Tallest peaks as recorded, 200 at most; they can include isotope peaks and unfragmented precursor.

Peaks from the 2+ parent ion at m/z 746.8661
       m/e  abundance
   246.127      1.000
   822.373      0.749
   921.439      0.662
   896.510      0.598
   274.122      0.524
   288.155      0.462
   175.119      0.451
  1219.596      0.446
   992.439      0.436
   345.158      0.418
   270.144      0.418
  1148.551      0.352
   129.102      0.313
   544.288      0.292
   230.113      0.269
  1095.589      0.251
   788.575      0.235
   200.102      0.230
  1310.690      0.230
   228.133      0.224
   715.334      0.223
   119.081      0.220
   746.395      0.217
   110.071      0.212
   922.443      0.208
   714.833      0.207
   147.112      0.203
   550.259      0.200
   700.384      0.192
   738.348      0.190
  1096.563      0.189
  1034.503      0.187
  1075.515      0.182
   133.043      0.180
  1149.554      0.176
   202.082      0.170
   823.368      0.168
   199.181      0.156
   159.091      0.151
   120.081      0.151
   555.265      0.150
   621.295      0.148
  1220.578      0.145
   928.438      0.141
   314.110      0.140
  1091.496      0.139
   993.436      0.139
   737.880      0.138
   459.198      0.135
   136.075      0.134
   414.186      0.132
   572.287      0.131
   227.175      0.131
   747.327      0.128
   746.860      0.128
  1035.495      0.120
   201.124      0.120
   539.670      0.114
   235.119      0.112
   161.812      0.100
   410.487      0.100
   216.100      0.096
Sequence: C[+57.0215]LANLVSNAPYDR (confident)
Mods: carbamidomethylation on C1
Formula: C63H101N19O21S
Share of listed intensity explained: 50%
Observed mass: 1491.718 Da
Annotated peaks: a1 = 133.043; imm. Y = 136.075; y1 = 175.119; internal SN = 202.082; internal NL = 228.133; a2 = 246.127; b2 = 274.122; b3 = 345.158; b4 = 459.198; a5 = 544.288; y4 = 550.259; b5-17 = 555.265; b5 = 572.287; y5 = 621.295; precursor-17(2+) = 738.348; precursor(2+) = 746.860; y7 = 822.373; y7 iso1 = 823.368; y8 = 921.439; y8 iso1 = 922.443; y9 = 1034.503; y9 iso1 = 1035.495; y10 = 1148.551; y10 iso1 = 1149.554; y11 = 1219.596

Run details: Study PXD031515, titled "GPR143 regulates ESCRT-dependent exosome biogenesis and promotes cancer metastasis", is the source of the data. The sample was prepared from Homo sapiens. Acquired on Q Exactive.